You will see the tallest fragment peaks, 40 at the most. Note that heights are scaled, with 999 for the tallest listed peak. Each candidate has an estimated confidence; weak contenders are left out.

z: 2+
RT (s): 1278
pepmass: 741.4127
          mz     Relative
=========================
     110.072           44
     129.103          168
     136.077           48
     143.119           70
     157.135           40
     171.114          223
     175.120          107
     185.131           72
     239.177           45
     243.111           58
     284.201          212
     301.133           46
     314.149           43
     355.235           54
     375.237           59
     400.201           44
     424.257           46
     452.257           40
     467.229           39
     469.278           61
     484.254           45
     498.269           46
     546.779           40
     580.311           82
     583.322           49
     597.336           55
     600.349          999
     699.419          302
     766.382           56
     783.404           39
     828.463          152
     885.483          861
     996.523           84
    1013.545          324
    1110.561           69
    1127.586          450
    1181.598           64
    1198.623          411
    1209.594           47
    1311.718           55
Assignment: VAIANQGEVPQSIR, 0.99
Modified residues: none
Intensity explained: 89%
Backbone bonds with an ion: 10 of 13
From protein: histidine kinase (C3Y92_17790, A0A4P6HNZ9)
Interpreted peaks:
600.349: y5+
885.483: y8+
1127.586: y10+
1198.623: y11+
1013.545: y9+
699.419: y6+
171.114: b2+
284.201: b3+
828.463: y7+
175.120: y1+
996.523: y9-NH3+
580.311: b6-NH3+
185.131: int. AI
143.119: a2+
1110.561: y10-NH3+
1181.598: y11-NH3+
469.278: b5+
375.237: y3+
243.111: int. NQ
766.382: b8-NH3+
597.336: b6+
1311.718: y12+
355.235: b4+
583.322: y5-NH3+
498.269: y9-H2O++
314.149: int. ANQ
157.135: int. AI-CO
452.257: b5-NH3+
783.404: b8+

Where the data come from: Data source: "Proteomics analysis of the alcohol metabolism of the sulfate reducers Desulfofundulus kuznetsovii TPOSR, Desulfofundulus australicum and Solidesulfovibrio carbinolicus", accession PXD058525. Label-free proteomics of sulfate-reducing bacteria grown on different alcohols as electron donors, with lactate as a non-alcohol control, to identify the alcohol dehydrogenases and aldehyde oxidoreductases used. Desulfofundulus kuznetsovii TPOSR was grown on methanol, ethanol, propanediols, butanol, pentanol and heptanol, with and without cobalt and vitamin B12. Desulfofundulus australicum and Solidesulfovibrio carbinolicus were grown on methanol, ethanol and lactate, in biological triplicates. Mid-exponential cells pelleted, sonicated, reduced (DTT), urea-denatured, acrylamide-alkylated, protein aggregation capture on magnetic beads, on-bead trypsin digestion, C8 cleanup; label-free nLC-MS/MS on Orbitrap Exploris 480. Sample details: material: cells; genotype: wild type; treatment: electron donor: methanol; dose: 20 mM; medium: sulfate basal medium with cobalt and vitamin B12; time: mid-exponential phase. The proteins had been digested by trypsin. Spectra were acquired by HCD fragmentation; the instrument was Orbitrap Exploris 480.